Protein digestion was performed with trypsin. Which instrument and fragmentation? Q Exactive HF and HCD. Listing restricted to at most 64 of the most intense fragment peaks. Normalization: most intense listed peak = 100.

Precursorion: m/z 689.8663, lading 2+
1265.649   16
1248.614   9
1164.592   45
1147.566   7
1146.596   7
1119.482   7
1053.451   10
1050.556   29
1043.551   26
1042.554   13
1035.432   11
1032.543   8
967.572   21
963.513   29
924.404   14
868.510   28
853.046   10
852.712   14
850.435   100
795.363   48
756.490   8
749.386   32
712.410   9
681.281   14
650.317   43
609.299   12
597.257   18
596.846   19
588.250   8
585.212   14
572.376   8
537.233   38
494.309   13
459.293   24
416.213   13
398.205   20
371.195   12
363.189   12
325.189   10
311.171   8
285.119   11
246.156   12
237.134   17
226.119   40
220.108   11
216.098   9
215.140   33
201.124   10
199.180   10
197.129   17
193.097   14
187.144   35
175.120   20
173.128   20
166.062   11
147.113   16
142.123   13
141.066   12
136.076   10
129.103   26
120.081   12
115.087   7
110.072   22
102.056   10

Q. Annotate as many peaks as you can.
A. 147.11 [y_1 +K]; 363.19 [y_3 +SE]; 537.23 [y_4 +C[Propionamide]]; 650.32 [y_5 +L]; 749.39 [y_6 +V]; 850.44 [y_7 +T]; 963.51 [y_8 +L]; 1050.56 [y_9 +S]; 1164.59 [y_10 +N]; 1265.65 [y_11 +T]; 215.14 [b_2 +IT]; 416.21 [b_4 +NS]; 129.10 [y_1-H2O]; 1032.54 [y_9-H2O]; 1147.57 [y_10-NH3]; 1248.61 [y_11-NH3]; 197.13 [b_2-H2O]; 311.17 [b_3-H2O]; 398.21 [b_4-H2O]; 187.14 [a_2]; 173.13 [int(SL-CO)]; 201.12 [int(SL)]; 216.10 [int(TN)]; 102.06 [Imm-E]

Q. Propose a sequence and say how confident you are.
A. ITNSLTVLC[Propionamide]SEK [90%]

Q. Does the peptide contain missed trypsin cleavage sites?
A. The peptide contains none.